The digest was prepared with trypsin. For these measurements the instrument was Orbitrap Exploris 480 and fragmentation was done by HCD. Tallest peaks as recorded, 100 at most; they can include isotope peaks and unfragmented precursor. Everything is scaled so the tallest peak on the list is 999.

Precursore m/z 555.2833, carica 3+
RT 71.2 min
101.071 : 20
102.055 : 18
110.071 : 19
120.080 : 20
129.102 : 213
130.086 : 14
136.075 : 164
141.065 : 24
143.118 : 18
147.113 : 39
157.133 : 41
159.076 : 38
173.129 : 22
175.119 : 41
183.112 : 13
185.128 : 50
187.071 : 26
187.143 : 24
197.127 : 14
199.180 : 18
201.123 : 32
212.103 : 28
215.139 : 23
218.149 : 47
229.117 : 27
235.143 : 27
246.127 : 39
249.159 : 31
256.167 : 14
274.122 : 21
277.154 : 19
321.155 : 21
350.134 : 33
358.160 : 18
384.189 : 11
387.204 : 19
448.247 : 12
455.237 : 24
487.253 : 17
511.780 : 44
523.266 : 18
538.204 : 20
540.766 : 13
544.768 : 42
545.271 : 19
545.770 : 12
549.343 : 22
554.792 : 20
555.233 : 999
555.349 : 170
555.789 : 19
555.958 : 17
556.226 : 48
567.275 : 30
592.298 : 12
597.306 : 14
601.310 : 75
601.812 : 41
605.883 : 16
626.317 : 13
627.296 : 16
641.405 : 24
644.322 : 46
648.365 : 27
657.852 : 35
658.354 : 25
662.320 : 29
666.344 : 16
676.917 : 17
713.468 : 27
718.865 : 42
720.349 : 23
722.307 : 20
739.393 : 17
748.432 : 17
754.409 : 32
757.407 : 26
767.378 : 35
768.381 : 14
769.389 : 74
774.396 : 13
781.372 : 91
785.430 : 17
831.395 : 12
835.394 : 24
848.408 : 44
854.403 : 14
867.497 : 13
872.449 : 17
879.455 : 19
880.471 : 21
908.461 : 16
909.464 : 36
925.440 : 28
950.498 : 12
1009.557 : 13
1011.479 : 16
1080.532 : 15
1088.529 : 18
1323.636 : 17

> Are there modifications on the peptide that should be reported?
No modification to report.

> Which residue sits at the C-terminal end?
That is arginine (R).

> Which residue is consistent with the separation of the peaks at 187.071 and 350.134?
The residue matching the gap of 163.063 is tyrosine (Y), residue mass 163.063.

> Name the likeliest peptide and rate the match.
  ADYLIDTSHSIATTR (prob. 99%)

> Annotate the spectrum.
immonium Y: 136.075
y11(2+): 601.310
b12(2+): 644.322
y10(2+): 544.768
y1: 175.119
y11(2+) 13C: 601.812
a2: 159.076
y12(2+): 657.852
b3: 350.134
y6: 648.365
b2: 187.071
y12(2+) 13C: 658.354
immonium H: 110.071
y10(2+) 13C: 545.271
y10: 1088.529
y7: 785.430
y13(2+): 739.393
y9(2+): 487.253
y8: 872.449
y11-H2O(2+): 592.298
y10(2+) 13C2: 545.770
y4: 448.247
Likely co-fragmented peptide: KTIADDIKDVYGEAK, 3+, precursor 555.96. Ions: y1 147.113, y2 218.149, y5 567.275, y6 666.344, b7 757.407, y7 781.372, y8 909.464, y12 1323.636